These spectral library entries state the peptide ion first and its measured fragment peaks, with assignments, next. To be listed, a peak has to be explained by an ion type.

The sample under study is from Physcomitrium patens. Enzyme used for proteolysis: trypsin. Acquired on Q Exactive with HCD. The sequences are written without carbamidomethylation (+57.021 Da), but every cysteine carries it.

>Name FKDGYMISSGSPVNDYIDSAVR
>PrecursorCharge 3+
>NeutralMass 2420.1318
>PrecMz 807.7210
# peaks
104.053, 203 immonium M
120.081, 298 immonium F
136.076, 581 immonium Y
169.133, 542 internal PV-CO
175.119, 302 y1
197.128, 316 internal PV
276.170, 224 b2
319.123, 254 internal SSGS
426.198, 287 internal PVND
432.256, 485 y4
547.283, 982 y5
611.286, 204 b5
624.812, 648 y11²⁺
660.371, 999 y6
742.327, 292 b6
823.434, 586 y7
938.456, 528 y8
1052.495, 781 y9
1173.513, 468 b11
1248.624, 441 y11
$$$$
Reliability: almost certain

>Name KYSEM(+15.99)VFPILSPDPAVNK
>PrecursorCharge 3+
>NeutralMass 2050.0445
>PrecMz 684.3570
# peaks
120.081, 999 immonium F
129.102, 250 y1-H2O
136.075, 186 immonium Y
261.156, 178 y2
328.139, 142 b5²⁺
360.221, 171 y3
370.700, 215 y7²⁺
381.176, 107 internal PDPA
382.208, 102 internal PAVN
451.208, 151 b7²⁺
528.315, 864 y5
740.392, 521 y7
754.342, 445 b6
827.423, 338 y8
901.417, 498 b7
940.513, 156 y9
1093.536, 240 b9-H2O
1111.550, 315 b9
$$$$
Reliability: almost certain